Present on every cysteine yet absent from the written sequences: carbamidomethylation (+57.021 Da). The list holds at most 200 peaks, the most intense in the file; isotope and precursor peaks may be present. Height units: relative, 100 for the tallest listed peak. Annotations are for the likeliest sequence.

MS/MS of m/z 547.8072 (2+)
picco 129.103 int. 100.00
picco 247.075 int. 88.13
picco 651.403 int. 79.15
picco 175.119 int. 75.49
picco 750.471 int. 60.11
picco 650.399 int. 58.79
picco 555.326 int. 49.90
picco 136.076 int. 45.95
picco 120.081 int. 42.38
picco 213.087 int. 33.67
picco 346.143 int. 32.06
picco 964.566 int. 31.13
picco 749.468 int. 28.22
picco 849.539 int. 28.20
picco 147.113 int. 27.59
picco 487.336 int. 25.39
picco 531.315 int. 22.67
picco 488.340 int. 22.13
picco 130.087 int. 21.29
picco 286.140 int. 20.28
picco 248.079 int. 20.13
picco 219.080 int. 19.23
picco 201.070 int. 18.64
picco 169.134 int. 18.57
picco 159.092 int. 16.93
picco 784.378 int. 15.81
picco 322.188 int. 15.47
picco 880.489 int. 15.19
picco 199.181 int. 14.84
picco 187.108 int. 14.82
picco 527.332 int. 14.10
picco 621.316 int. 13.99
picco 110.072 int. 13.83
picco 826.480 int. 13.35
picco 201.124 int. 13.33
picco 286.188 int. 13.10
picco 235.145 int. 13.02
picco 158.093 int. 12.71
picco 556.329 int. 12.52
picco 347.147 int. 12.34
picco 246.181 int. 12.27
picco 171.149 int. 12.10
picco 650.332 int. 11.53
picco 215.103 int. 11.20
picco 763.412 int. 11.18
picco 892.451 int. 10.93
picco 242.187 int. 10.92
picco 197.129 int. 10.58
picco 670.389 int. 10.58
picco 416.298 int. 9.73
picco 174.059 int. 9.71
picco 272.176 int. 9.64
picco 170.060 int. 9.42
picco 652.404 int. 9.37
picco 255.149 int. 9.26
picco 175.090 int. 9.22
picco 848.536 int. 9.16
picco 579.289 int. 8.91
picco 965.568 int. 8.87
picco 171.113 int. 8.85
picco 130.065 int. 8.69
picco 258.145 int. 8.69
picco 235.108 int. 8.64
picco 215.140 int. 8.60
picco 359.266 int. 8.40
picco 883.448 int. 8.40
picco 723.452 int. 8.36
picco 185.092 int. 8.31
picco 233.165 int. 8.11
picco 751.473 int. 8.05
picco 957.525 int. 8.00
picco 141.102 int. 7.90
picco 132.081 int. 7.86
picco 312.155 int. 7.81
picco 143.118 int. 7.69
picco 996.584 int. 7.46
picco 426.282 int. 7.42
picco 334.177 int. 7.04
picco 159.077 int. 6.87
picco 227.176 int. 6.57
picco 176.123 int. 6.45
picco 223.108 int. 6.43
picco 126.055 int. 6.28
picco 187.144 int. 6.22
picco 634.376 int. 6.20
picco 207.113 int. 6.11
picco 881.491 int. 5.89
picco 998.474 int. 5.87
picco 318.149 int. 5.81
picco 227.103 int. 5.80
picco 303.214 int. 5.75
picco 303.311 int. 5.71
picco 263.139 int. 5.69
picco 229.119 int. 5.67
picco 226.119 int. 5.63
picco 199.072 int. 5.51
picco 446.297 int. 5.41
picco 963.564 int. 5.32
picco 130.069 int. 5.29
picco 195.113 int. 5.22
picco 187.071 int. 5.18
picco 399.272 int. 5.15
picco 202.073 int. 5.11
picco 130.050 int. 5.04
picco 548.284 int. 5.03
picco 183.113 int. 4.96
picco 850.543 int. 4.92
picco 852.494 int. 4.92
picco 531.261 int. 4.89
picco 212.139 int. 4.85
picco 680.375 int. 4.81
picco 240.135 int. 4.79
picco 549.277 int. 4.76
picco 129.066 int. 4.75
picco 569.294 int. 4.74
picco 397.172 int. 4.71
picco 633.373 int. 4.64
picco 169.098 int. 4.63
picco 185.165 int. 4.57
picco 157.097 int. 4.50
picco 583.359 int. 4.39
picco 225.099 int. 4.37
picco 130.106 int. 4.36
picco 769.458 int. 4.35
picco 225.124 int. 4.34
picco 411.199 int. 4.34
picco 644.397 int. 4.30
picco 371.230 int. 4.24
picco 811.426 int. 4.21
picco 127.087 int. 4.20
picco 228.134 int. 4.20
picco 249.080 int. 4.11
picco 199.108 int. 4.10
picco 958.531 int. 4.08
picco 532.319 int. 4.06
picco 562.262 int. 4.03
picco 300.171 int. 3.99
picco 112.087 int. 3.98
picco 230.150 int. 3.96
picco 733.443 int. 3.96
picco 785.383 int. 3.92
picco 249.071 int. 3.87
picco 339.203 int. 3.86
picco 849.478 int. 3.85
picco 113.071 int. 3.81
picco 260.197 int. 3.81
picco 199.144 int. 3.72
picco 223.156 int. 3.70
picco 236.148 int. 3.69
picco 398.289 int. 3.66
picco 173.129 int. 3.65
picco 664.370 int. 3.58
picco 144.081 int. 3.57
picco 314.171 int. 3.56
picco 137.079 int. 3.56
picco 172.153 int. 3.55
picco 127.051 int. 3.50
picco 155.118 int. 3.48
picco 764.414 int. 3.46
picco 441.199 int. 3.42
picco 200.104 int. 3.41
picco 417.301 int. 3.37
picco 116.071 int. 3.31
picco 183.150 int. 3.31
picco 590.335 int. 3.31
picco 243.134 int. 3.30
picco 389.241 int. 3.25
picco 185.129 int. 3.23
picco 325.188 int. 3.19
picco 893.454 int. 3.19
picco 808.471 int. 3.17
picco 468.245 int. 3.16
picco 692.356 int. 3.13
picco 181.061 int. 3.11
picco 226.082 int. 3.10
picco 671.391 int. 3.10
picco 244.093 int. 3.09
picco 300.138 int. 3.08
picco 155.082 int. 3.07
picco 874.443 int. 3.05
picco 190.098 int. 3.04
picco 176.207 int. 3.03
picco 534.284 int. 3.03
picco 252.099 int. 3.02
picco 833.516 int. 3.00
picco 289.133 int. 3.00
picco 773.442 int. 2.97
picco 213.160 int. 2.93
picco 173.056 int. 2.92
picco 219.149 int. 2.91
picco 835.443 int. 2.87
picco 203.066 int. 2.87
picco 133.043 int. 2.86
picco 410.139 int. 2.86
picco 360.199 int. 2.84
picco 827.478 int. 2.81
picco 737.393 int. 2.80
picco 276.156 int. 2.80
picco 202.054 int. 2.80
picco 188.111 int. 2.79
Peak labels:
175.119,y1
303.214,y2
416.298,y3
487.336,y4
650.399,y5
749.468,y6
848.536,y7
963.564,y8
247.075,b2
346.143,b3
158.093,y1-17
286.188,y2-17
398.289,y3-18
399.272,y3-17
633.373,y5-17
219.080,a2
318.149,a3
314.171,internal-DVV
334.177,internal-VYA
112.087,R-17 immonium
136.076,Y immonium
137.079,Y immonium iso1
176.123,y1 iso1
248.079,b2 iso1
249.080,b2 iso2
347.147,b3 iso1
417.301,y3 iso1
ID: MDVVYALKR
Confidence in the match: 0.99
Not ruled out: nothing close
Error: +4.1 ppm | Share of listed intensity explained: 25% | Cleavages seen: 8 of 8 | Measured neutral mass: 1093.600 Da | Cleavage: one end was not made by the enzyme

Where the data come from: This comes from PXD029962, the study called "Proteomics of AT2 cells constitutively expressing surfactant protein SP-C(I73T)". In terms of species, the sample is from Mus musculus. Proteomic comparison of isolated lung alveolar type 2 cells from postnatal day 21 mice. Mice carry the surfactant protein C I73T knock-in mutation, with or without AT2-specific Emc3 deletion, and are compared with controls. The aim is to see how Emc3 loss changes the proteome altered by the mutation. Conditions of this sample: strain: C57BL/6J; material: isolated lung alveolar type 2 cells; genotype: Sftpc I73T knock-in (I73T/CreERT). Protease: trypsin. Peptides were fragmented with HCD and the spectra were recorded on Q Exactive HF.